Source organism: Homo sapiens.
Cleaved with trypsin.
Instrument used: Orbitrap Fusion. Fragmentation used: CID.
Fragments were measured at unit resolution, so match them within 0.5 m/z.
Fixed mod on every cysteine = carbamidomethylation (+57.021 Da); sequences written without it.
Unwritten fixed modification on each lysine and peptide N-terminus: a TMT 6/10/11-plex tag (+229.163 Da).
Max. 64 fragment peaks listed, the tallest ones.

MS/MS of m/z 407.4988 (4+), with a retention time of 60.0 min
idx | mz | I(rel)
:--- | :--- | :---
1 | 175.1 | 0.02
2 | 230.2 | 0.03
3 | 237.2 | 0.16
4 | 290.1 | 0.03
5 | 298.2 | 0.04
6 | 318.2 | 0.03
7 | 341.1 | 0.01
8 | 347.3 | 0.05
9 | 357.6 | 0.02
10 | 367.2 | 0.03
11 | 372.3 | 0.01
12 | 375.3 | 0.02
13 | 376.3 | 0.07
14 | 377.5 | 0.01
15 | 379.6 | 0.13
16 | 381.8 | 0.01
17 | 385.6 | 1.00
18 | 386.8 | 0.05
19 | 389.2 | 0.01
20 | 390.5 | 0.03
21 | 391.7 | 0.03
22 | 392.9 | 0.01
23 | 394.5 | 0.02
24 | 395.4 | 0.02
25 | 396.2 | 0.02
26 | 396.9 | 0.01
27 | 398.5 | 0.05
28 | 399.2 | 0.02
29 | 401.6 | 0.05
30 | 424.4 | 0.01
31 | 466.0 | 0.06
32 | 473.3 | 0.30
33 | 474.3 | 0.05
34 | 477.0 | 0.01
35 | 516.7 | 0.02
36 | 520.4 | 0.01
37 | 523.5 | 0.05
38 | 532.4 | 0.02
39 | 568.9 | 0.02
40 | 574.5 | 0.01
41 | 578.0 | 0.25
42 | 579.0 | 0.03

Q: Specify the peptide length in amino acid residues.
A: Its length is 8 residues.

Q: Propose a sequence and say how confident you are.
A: HLDKSDPK [secure]

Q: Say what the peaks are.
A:
376.3,y(1)
473.3,y(2)
237.2,y(2) 2+
367.2,b(1)
578.0,b(6) 2+
385.6,b(6) 3+
379.6,b(6)-H2O 3+
474.3,y(2) isotope

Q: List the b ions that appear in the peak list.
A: b1 and b6.

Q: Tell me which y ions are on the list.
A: y1 and y2.

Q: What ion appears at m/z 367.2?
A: The ion at m/z 367.2 is b(1), corresponding to the first residue (H), charge 1+.